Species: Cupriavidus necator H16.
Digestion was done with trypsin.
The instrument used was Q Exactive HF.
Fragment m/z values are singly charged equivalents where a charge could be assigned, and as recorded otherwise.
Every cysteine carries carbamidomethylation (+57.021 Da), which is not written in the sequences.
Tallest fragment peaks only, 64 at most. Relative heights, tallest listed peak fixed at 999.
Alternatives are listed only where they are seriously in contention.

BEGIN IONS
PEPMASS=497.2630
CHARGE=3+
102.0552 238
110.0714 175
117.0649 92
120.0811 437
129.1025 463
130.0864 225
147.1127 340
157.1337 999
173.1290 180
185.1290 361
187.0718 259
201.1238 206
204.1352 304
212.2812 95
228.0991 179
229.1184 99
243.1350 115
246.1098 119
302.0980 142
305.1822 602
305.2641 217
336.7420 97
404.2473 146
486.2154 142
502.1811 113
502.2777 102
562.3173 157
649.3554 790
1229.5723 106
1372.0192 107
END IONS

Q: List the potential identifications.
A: ALEDGEIISGTVTGK
ID confidence: secure, 99%
Close rivals: none

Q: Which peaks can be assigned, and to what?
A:
102.0552 → imm. E
129.1025 → y1-H2O
130.0864 → y1-NH3
147.1127 → y1
157.1337 → a2
173.1290 → int IS-CO
185.1290 → b2
187.0718 → int GE
201.1238 → int IS
204.1352 → y2
228.0991 → int SGT-H2O
243.1350 → int LE
246.1098 → int SGT
302.0980 → int EDG
305.1822 → y3
404.2473 → y4
486.2154 → b5
562.3173 → y6
649.3554 → y7

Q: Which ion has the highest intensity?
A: You are looking at a2 at m/z 157.1337, which corresponds to the first 2 residues (AL), charge 1+, minus CO.